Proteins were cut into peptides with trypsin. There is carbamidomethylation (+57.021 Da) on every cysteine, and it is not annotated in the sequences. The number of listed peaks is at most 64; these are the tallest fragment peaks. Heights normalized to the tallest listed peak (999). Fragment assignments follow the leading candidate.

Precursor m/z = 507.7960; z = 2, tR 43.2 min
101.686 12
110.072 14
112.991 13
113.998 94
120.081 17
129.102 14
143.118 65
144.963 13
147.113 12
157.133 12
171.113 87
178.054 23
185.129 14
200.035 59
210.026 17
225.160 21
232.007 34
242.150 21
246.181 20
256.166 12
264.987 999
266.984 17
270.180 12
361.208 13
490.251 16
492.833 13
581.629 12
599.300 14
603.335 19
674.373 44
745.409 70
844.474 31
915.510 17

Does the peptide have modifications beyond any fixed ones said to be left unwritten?
None.

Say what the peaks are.
147.113	y1 +K
246.181	y2 +V
361.208	y3 +D
490.251	y4 +E
603.335	y5 +L
674.373	y6 +A
745.409	y7 +A
844.474	y8 +V
915.510	y9 +A
171.113	b2 +VA
270.180	b3 +V
129.102	y1-H2O
143.118	a2
242.150	int(AVA)
256.166	int(AAL)

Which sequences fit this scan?
1. VAVAALEDVK (firm, 99%)

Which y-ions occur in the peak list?
y1, y2, y3, y4, y5, y6, y7, y8 and y9.

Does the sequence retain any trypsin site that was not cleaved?
Zero missed sites.

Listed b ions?
b2 and b3.